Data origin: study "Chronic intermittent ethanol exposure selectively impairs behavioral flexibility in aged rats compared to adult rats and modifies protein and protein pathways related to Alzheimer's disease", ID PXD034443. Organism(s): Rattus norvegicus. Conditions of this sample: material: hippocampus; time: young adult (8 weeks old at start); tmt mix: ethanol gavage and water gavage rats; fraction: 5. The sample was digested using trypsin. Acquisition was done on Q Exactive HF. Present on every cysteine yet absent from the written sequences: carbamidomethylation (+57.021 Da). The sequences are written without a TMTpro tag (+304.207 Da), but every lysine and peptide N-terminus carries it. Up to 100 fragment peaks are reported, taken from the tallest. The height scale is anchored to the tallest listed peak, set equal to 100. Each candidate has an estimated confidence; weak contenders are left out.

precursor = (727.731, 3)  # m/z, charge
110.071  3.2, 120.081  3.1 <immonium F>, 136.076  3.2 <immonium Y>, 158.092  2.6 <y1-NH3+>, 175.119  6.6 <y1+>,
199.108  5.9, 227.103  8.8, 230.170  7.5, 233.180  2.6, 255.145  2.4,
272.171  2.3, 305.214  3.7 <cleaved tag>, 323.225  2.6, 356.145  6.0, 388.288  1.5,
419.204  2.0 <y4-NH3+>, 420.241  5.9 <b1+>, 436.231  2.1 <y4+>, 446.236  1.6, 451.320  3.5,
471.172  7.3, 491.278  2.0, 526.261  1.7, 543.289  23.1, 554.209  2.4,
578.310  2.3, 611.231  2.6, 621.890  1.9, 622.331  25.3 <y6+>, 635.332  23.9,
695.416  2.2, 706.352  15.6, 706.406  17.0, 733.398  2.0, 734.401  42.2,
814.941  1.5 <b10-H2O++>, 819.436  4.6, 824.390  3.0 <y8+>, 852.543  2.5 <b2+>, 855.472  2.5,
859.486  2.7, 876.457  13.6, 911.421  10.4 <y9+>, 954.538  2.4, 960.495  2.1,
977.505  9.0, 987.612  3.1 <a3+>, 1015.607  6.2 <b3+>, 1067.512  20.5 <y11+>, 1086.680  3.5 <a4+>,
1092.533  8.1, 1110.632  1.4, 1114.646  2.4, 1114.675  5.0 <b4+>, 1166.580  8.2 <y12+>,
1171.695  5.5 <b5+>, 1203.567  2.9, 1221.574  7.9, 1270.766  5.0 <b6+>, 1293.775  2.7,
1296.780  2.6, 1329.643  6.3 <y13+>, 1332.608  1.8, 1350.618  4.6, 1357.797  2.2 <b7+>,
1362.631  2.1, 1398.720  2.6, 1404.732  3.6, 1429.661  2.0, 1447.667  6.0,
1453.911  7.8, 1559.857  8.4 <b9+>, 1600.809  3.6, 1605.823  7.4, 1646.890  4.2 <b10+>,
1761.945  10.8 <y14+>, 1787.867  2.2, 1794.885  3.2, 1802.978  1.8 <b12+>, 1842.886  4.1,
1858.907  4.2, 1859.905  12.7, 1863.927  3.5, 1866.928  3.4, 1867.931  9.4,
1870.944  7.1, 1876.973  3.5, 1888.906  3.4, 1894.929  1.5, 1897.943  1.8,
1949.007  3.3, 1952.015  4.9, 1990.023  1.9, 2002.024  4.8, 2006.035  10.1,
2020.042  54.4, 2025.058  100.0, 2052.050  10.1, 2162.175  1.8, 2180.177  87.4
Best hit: DKYVGVSSDSVGGFR
Confidence: 99%
Also possible: none close
Elemental formula: C84[13C]14H155N21[15N]4O30
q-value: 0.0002
Precursor neutral mass: 2180.171 Da
Stretches of unproven order: S8-D9, G13-F14